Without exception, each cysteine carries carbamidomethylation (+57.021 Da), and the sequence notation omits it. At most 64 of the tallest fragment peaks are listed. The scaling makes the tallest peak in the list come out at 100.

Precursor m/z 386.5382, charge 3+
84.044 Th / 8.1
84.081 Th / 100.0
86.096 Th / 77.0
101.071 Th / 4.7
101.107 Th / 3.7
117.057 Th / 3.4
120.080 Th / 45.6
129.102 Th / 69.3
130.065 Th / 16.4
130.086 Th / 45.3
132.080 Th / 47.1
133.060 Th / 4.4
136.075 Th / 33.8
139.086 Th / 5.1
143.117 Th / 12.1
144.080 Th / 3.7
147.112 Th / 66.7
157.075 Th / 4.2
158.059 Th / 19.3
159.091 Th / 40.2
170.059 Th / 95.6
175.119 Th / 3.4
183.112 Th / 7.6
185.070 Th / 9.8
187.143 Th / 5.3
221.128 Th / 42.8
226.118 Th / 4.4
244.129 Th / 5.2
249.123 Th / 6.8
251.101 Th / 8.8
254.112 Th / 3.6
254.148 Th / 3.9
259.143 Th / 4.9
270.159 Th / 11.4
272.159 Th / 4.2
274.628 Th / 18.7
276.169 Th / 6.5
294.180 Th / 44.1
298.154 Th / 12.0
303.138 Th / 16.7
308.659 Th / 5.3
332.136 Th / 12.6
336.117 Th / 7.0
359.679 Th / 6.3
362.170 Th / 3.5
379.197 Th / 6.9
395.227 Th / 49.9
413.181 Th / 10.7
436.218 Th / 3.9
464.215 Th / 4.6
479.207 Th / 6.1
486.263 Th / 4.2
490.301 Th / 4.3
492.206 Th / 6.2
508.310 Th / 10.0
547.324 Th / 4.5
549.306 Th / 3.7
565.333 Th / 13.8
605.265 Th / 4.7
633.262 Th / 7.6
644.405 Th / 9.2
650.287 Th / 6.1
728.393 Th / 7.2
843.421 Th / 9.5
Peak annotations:
mz,ion
147.112,y1 +K
294.180,y2 +F
395.227,y3 +T
508.310,y4 +L
565.333,y5 +G
728.393,y6 +Y
843.421,y7 +D
486.263,y8 2+ +K
650.287,b5
129.102,y1-H2O
130.086,y1-NH3
276.169,y2-H2O
490.301,y4-H2O
547.324,y5-H2O
298.154,b2-NH3
413.181,b3-NH3
633.262,b5-NH3
221.128,int. TF-CO
244.129,int. KD
249.123,int. TF
254.148,int. GLT-H2O
272.159,int. GLT
336.117,int. DYG
464.215,int. KDYG
84.081,immonium K-NH3
86.096,immonium L/I
101.107,immonium K
120.080,immonium F
136.075,immonium Y
159.091,immonium W
Plausible peptides:
- WKDYGLTFK (secure)
Modifications: none | Calculated monoisotopic mass: 1156.5917 Da | Mass error: +0.9 ppm | Explained intensity: 66% | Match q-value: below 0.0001 | Source protein: VDAC2 (MEDL_32492, A0A8S3SPQ5) | Taxon: Mytilus edulis | Residues the ladder does not order: none

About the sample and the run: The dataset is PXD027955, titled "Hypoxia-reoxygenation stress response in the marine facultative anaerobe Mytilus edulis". The sample was sourced from Mytilus edulis. Sample details: material: digestive gland mitochondria; extract: phosphoprotein enrichment; treatment: normoxic control. The digesting enzyme was trypsin. Data were collected on Q Exactive.